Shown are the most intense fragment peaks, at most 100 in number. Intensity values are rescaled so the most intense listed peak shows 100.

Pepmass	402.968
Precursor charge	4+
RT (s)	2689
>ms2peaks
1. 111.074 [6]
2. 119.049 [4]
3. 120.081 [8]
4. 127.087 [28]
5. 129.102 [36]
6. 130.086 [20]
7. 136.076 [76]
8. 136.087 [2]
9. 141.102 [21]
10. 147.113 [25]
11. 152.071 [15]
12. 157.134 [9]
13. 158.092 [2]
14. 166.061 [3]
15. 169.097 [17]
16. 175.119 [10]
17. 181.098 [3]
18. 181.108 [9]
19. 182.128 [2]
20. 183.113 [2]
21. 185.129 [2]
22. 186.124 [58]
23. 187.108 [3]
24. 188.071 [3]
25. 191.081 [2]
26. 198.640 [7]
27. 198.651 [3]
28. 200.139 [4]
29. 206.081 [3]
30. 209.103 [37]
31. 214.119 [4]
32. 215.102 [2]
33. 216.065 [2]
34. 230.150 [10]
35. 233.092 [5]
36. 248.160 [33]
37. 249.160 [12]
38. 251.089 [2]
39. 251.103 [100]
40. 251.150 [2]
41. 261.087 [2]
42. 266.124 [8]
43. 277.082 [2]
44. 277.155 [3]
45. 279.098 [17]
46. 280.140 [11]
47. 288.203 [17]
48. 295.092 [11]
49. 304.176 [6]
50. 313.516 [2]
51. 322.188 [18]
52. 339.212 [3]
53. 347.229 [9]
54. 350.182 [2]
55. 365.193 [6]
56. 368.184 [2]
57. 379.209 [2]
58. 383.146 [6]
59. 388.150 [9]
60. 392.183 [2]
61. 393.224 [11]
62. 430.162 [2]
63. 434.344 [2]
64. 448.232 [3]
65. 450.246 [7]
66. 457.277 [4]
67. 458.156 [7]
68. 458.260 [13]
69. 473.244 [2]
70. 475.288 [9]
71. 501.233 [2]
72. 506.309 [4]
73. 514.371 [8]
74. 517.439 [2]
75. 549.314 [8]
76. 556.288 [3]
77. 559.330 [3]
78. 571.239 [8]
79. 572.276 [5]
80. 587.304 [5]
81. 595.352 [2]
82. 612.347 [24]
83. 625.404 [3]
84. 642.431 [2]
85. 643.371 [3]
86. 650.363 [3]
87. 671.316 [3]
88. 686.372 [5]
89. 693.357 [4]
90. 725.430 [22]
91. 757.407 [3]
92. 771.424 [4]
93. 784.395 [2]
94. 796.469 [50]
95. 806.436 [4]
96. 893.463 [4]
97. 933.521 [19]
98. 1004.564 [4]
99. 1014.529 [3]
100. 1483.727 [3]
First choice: NVDYLAHAIHQVTK - firm, 99%
Mods: none
Formula: C72H113N21O21
Calculated mass: 1607.8420 Da
Explained intensity: 47%
Cleavages seen: 11 of 13
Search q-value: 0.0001
Protein: Aspartate aminotransferase (A0A3Q0KGY5)
Location: 404-417
Neutral mass: 1607.843 Da
Residues whose order the peaks leave open: N1-V2, D3-Y4
Explained peaks: [(147.11, "y1"), (248.16, "y2"), (347.23, "y3"), (475.29, "y4"), (612.35, "y5"), (725.43, "y6"), (796.47, "y7"), (933.52, "y8"), (1004.56, "y9"), (559.33, "y10 2+"), (214.12, "b2"), (129.10, "y1-H2O"), (130.09, "y1-NH3"), (230.15, "y2-H2O"), (457.28, "y4-H2O"), (458.26, "y4-NH3"), (186.12, "a2"), (280.14, "int(AHA)"), (322.19, "int(LAH)"), (365.19, "int(HQV)"), (379.21, "int(IHQ)"), (392.18, "int(DYL)"), (393.22, "int(LAHA)"), (450.25, "int(AIHQ)"), (136.08, "imm(Y)")]

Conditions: The sample comes from Schistosoma mansoni. Protease used: trypsin.